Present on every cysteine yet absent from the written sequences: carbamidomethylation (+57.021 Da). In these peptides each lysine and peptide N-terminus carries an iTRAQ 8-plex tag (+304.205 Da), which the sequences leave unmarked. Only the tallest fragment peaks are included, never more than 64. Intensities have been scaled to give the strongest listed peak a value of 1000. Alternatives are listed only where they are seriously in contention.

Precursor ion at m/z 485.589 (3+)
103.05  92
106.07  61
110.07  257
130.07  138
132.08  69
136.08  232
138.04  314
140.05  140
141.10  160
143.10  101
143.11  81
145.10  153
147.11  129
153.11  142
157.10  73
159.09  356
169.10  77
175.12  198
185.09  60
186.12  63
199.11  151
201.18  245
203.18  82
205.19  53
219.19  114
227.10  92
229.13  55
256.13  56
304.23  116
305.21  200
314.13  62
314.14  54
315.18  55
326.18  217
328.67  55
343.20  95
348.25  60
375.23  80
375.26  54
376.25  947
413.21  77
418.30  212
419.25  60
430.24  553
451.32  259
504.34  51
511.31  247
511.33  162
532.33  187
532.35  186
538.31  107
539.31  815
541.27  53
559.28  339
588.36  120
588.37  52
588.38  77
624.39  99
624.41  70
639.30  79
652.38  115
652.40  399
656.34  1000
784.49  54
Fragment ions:
y1 +R: 175.12
y3 +PA: 343.20
y4 +S: 430.24
y5 +E: 559.28
y6 +P: 656.34
y6++: 328.67
b1 +A: 376.25
b2 +Y: 539.31
b3 +L: 652.40
y2-NH3: 229.13
y3-NH3: 326.18
y4-NH3: 413.21
y5-H2O: 541.27
y6-NH3: 639.30
a2: 511.31
a3: 624.39
PA internal: 169.10
SP internal: 185.09
PE-CO internal: 199.11
PE internal: 227.10
SPA internal: 256.13
imm. Y: 136.08
tag ion: 305.21
Assignment: AYLFPESPAR (0.99)
PTMs: only the fixed ones
Molecular formula: C61[13C]7H103N16[15N]O18
Theoretical neutral mass: 1453.7872 Da
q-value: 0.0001
Protein: monodehydroascorbate reductase (NADH) (Ahy_A02g005596, A0A445E7N6)
Protein positions: 52-61
Taxon: Arachis hypogaea

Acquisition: Species: Arachis hypogaea. Conditions of this sample: run type: fraction series; material: shell; extract: high-pH reversed-phase peptide fraction; itraq channels: mixed treatment conditions. The enzyme used for digestion was trypsin. For these measurements the instrument was TripleTOF 5600.